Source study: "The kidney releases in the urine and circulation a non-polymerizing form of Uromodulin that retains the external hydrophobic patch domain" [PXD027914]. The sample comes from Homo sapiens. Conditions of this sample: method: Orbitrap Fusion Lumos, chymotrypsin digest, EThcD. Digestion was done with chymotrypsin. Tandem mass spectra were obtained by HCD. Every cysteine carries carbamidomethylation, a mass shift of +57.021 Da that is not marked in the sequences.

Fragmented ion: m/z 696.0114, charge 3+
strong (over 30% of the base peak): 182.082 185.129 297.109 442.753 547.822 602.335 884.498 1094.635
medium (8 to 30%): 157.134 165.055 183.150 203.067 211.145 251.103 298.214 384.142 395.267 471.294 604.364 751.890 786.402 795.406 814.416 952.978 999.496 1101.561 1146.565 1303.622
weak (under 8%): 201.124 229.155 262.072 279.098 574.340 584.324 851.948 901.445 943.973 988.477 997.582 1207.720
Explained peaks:
182.082: y1
279.098: y2-18
297.109: y2
384.142: y3
471.294: b5
574.340: a6
584.324: b6-18
602.335: b6
751.890: b14^2
786.402: b15-18^2
795.406: b15^2
814.416: b8
851.948: b16^2
943.973: b18-18^2
952.978: b18^2
999.496: b10
1146.565: b11
Top candidate: KATAVMPDGQFKDISLSDY (0.99)
Theoretical neutral mass: 2085.0089 Da
Explained intensity: 36%
Bonds covered: 10 of 18
Protein's organism: Homo sapiens
Order not fixed by the main ion series: K1-V5, P7-D8, G9-Q10, K12-I14